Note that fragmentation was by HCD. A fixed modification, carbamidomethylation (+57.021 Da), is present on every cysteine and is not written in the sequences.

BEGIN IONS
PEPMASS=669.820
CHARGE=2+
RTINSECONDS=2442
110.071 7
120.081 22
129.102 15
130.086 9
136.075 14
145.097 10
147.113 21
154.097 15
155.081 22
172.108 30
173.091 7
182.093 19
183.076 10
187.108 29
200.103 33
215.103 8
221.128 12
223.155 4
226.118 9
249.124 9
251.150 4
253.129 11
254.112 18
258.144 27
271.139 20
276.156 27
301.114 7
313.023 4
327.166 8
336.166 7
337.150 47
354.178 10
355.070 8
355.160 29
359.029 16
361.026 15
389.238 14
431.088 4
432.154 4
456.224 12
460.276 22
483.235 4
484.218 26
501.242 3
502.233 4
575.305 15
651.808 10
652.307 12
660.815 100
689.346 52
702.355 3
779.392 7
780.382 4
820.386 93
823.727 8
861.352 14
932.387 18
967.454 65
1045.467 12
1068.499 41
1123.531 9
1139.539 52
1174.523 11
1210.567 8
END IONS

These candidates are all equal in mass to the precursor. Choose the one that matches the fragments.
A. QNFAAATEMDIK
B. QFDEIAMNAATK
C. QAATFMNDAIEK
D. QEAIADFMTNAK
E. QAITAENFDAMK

Option C. The number of matched b and y ions is 2 for A, 2 for B, 13 for C, 2 for D and 4 for E.

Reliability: very strong, 99%
Interpreted peaks:
- imm F, 120.081
- y1-18, 129.102
- y1-17, 130.086
- int AT-28, 145.097
- y1, 147.113
- int AT-18, 155.081
- a2, 172.108
- int AT, 173.091
- b2-18, 182.093
- b2-17, 183.076
- b2, 200.103
- int TF-28, 221.128
- int TF, 249.124
- b3-18, 253.129
- b3-17, 254.112
- y2-18, 258.144
- b3, 271.139
- y2, 276.156
- int NDA, 301.114
- b4-18, 354.178
- b4-17, 355.160
- y3, 389.238
- int MNDA, 432.154
- y4, 460.276
- b5-18, 501.242
- b5-17, 502.233
- y5, 575.305
- parent-18^2, 660.815
- y6, 689.346
- y7, 820.386
- b8-18, 861.352
- b9-18, 932.387
- y8, 967.454
- b10-18, 1045.467
- y9, 1068.499
- y10, 1139.539
- b11-18, 1174.523
- y11, 1210.567